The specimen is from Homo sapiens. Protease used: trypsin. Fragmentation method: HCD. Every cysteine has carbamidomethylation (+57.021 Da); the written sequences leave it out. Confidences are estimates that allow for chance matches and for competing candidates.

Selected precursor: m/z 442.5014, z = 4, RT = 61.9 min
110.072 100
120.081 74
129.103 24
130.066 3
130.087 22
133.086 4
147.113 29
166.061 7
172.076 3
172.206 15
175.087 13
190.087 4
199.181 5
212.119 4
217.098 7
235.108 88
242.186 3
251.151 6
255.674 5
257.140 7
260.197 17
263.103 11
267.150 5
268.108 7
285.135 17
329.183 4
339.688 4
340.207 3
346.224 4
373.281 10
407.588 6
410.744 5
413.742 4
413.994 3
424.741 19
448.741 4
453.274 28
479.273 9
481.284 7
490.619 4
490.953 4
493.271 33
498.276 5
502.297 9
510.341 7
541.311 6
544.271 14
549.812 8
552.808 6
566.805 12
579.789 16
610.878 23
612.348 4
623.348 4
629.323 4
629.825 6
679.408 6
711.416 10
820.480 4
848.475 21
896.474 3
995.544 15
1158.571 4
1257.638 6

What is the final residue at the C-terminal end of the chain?
K = lysine.

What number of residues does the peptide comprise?
Its length is 15 residues.

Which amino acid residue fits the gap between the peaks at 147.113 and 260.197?
Observed 113.084, residue mass 113.084, matched to leucine or isoleucine (L/I).

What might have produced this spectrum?
DFFHGLRVDAVHLLK
Confidence in the match: confident, 99%
Other candidates: none close

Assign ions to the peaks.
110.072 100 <immonium H>
120.081 74 <immonium F>
129.103 24 <y1-H2O>
130.066 3 <n/a>
130.087 22 <y1-NH3>
133.086 4 <n/a>
147.113 29 <y1>
166.061 7 <n/a>
172.076 3 <n/a>
172.206 15 <n/a>
175.087 13 <n/a>
190.087 4 <n/a>
199.181 5 <n/a>
212.119 4 <n/a>
217.098 7 <n/a>
235.108 88 <a2>
242.186 3 <y2-H2O>
251.151 6 <internal HL>
255.674 5 <y4(2+)>
257.140 7 <internal FH-CO>
260.197 17 <y2>
263.103 11 <b2>
267.150 5 <n/a>
268.108 7 <n/a>
285.135 17 <internal FH>
329.183 4 <n/a>
339.688 4 <n/a>
340.207 3 <y12(4+)>
346.224 4 <n/a>
373.281 10 <y3>
407.588 6 <y11(3+)>
410.744 5 <n/a>
413.742 4 <y14(4+)>
413.994 3 <y14(4+) M+1>
424.741 19 <n/a>
448.741 4 <n/a>
453.274 28 <y12(3+)>
479.273 9 <n/a>
481.284 7 <n/a>
490.619 4 <n/a>
490.953 4 <n/a>
493.271 33 <n/a>
498.276 5 <n/a>
502.297 9 <y13(3+)>
510.341 7 <y4>
541.311 6 <n/a>
544.271 14 <b9(2+)>
549.812 8 <n/a>
552.808 6 <n/a>
566.805 12 <n/a>
579.789 16 <b10(2+)>
610.878 23 <y11(2+)>
612.348 4 <n/a>
623.348 4 <n/a>
629.323 4 <b11(2+)>
629.825 6 <b11(2+) M+1>
679.408 6 <y12(2+)>
711.416 10 <n/a>
820.480 4 <n/a>
848.475 21 <n/a>
896.474 3 <n/a>
995.544 15 <n/a>
1158.571 4 <b10>
1257.638 6 <b11>